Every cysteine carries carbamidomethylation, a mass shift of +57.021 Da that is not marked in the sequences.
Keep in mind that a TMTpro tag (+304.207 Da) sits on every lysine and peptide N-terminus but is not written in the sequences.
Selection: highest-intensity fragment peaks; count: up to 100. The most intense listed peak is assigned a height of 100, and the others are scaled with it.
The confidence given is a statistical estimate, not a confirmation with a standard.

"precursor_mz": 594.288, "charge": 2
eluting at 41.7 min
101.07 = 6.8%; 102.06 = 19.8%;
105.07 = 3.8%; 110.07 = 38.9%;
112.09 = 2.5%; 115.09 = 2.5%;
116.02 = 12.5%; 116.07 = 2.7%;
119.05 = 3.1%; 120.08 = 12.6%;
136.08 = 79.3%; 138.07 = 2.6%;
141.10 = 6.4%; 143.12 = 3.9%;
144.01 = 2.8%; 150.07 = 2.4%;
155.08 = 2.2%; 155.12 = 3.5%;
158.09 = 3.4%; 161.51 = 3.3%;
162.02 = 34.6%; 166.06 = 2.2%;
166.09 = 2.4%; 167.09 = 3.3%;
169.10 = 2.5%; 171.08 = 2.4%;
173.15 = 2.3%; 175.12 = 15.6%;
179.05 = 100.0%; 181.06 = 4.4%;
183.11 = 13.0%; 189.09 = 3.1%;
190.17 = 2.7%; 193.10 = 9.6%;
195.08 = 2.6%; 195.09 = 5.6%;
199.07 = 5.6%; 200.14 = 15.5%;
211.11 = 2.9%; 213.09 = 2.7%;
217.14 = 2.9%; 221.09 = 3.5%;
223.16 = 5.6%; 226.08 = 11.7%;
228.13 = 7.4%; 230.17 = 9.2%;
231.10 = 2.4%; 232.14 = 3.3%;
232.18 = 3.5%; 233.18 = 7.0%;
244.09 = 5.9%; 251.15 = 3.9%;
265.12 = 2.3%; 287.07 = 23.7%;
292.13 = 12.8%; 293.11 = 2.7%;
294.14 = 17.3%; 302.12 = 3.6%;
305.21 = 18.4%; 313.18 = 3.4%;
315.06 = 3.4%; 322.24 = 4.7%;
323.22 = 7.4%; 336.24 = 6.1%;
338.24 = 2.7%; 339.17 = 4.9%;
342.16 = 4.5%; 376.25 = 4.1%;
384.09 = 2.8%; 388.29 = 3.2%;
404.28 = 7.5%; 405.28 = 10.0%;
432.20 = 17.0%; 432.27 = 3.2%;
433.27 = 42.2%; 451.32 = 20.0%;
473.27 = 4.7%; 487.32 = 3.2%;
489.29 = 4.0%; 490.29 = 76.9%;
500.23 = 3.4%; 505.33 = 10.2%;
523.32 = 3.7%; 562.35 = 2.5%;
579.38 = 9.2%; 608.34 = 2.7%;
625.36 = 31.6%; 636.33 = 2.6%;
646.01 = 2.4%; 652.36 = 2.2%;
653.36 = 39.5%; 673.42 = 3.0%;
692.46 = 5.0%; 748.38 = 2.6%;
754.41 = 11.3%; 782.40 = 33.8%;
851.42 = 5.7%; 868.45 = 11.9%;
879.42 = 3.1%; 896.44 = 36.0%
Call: QGYENLC [almost certain, 98%]
Modified residues: only the fixed ones | Species: Homo sapiens | Observed mass: 1186.561 Da | Order not fixed by the main ion series: none
Peak assignments: 179.05 y(1) | 136.08 immonium Y | 490.29 b(2) | 433.27 b(1) | 653.36 b(3) | 896.44 b(5) | 782.40 b(4) | 625.36 a(3) | 102.06 immonium E | 305.21 cleaved tag | 200.14 NL-CO internal | 292.13 y(2) | 868.45 a(5) | 226.08 EN-H2O internal | 754.41 a(4) | 405.28 a(1) | 193.10 GY-CO internal | 228.13 NL internal | 101.07 immonium Q | 244.09 EN internal | 473.27 b(2)-NH3 | 221.09 GY internal | 879.42 b(5)-NH3 | 293.11 YE internal | 636.33 b(3)-NH3 | 265.12 YE-CO internal

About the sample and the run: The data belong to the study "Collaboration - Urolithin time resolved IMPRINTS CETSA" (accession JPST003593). Taxon: Homo sapiens. Recorded for this sample: strain: HEK293; material: cells; fraction: 2. The protein sample was treated with trypsin for digestion. Fragmentation by HCD; spectra measured on Q Exactive.